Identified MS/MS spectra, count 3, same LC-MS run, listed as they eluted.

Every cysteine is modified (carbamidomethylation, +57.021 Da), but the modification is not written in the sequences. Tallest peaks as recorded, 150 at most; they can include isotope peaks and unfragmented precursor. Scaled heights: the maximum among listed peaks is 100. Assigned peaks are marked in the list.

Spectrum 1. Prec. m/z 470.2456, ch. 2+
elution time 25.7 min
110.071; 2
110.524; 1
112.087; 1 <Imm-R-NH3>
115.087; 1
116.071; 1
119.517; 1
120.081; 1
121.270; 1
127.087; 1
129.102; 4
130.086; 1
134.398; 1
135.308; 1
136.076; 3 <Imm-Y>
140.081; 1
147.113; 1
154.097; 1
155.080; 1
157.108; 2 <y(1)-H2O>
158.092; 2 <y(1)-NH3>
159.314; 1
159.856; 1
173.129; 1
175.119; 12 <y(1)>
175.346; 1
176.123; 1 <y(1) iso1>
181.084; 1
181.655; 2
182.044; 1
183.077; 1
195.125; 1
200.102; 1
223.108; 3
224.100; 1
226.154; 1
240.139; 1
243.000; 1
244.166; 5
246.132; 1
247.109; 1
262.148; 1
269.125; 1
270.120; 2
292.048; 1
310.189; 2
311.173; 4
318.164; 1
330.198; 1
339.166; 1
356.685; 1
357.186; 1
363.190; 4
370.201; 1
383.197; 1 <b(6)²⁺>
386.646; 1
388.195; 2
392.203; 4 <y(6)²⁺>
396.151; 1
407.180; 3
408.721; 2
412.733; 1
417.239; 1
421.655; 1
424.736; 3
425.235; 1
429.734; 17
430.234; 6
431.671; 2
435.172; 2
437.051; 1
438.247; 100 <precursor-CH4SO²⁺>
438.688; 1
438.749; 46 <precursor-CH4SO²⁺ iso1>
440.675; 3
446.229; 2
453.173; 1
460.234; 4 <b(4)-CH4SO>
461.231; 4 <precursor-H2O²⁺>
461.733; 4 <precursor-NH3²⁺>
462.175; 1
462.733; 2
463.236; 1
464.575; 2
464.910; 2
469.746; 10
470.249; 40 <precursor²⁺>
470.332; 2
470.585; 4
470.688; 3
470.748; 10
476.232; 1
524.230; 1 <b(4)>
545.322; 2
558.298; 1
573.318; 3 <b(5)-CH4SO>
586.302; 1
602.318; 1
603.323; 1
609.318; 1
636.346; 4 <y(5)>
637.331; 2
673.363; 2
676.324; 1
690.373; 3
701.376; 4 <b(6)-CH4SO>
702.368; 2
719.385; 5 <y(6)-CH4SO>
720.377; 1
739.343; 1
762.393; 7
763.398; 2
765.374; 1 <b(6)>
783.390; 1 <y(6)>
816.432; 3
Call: RM[Oxidation]GYLQR
Conf.: 90%
PTMs: oxidation on M2; Monoisotopic mass: 938.4756 Da; Explained intensity: 57%; Bonds covered: 4 of 6; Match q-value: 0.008; From protein: 3-oxoacyl-[acyl-carrier-protein] synthase 2 (kasB, P9WQD7)

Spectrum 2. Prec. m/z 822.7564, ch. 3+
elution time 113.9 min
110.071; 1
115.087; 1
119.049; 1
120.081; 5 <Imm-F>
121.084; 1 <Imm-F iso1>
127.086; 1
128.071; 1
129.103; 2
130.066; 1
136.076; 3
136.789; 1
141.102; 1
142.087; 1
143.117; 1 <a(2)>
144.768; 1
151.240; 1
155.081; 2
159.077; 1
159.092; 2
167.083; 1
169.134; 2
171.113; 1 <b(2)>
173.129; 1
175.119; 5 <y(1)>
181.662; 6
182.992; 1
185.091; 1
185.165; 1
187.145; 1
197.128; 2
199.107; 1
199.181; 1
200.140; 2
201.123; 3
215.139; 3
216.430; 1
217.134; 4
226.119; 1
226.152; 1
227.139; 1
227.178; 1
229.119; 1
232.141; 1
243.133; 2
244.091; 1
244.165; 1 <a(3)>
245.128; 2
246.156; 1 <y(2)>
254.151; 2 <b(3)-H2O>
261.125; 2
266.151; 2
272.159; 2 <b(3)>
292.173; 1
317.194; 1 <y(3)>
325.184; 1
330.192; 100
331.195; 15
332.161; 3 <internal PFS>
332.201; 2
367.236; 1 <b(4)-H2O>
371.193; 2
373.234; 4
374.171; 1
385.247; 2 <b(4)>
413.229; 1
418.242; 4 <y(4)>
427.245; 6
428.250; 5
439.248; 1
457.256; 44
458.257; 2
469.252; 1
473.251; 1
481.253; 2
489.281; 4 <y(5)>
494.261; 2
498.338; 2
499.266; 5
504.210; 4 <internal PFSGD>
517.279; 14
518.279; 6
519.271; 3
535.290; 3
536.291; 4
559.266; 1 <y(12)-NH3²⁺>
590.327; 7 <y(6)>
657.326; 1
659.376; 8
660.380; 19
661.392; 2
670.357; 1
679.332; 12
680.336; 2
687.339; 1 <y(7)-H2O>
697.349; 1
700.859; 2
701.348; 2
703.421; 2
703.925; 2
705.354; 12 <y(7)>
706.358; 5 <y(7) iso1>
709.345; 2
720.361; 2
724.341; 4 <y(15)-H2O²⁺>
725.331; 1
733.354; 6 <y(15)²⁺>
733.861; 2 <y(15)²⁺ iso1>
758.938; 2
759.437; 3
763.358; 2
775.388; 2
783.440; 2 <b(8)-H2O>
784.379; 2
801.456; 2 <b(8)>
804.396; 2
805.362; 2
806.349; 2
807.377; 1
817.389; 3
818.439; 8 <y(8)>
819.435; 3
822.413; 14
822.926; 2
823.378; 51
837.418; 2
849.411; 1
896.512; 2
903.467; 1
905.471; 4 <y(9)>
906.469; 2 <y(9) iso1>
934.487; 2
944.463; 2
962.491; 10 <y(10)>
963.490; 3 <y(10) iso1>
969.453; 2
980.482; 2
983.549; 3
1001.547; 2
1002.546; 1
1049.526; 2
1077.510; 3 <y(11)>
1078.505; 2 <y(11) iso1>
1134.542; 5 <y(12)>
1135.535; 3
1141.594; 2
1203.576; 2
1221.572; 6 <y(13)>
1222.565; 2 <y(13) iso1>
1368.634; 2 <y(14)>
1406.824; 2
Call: LGTLLTAMVTPFSGDGSLDTATAAR
Conf.: 99%
PTMs: none; Monoisotopic mass: 2465.2472 Da; Explained intensity: 21%; Bonds covered: 19 of 24; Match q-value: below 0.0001; From protein: 4-hydroxy-tetrahydrodipicolinate synthase (dapA, P9WP25)

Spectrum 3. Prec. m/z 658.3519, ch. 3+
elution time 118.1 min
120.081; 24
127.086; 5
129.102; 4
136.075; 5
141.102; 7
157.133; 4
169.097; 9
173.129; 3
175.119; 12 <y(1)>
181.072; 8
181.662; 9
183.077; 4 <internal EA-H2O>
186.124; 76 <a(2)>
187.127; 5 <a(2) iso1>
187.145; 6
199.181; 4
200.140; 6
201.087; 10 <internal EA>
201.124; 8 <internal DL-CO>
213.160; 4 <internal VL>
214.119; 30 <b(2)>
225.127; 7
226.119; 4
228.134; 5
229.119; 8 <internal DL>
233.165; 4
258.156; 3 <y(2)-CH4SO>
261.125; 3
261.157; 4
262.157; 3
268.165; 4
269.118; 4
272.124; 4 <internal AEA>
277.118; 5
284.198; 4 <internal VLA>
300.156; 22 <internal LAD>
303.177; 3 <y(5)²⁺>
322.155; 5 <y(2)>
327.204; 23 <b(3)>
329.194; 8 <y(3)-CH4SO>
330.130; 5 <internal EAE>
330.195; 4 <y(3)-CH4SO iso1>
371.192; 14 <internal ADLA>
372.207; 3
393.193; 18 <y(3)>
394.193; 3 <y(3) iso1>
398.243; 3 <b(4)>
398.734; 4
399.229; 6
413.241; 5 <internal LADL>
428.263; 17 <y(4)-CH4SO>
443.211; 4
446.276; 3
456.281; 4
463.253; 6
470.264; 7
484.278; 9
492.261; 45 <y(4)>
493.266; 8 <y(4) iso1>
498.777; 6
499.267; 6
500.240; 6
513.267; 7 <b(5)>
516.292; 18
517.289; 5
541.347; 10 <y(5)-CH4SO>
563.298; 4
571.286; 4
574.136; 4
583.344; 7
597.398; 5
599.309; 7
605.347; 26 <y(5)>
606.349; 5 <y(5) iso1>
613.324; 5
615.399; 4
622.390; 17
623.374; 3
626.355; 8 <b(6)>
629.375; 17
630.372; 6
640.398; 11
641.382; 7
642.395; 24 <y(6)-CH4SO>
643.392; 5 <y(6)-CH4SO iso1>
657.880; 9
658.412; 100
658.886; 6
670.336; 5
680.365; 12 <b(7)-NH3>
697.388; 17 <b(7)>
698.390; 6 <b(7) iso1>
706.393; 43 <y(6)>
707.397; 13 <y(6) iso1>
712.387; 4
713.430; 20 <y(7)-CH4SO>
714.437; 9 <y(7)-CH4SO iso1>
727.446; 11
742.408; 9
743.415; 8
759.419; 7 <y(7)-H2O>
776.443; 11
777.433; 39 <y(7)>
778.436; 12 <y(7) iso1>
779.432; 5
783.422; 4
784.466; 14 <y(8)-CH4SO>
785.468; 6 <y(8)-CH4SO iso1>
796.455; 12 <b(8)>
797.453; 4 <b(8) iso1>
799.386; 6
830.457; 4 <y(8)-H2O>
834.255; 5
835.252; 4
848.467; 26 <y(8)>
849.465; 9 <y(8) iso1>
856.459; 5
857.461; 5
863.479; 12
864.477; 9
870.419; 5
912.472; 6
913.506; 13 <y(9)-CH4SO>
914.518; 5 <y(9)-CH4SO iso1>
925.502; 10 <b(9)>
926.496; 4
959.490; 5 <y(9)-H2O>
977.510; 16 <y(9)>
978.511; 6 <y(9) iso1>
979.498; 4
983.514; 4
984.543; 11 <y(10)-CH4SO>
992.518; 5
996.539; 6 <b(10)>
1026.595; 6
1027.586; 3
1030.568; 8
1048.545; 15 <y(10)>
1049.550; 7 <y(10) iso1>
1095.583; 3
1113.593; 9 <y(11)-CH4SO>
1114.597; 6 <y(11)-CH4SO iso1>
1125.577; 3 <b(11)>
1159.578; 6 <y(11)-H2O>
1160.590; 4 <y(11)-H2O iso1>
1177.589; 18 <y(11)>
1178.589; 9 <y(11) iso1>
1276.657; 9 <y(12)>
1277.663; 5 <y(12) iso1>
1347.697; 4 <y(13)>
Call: NVLADLAVEAEAATIVAM[Oxidation]R
Conf.: 99%
PTMs: oxidation on M18; Monoisotopic mass: 1972.0299 Da; Explained intensity: 59%; Bonds covered: 17 of 18; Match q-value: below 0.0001; From protein: Probable acyl-CoA dehydrogenase FadE8 (fadE8, I6X9J0)

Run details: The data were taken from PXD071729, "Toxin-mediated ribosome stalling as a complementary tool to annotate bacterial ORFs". This sample is of Mycobacterium tuberculosis H37Rv origin. Peptides were produced with trypsin as the protease. The experiment used Orbitrap Eclipse as its mass spectrometer.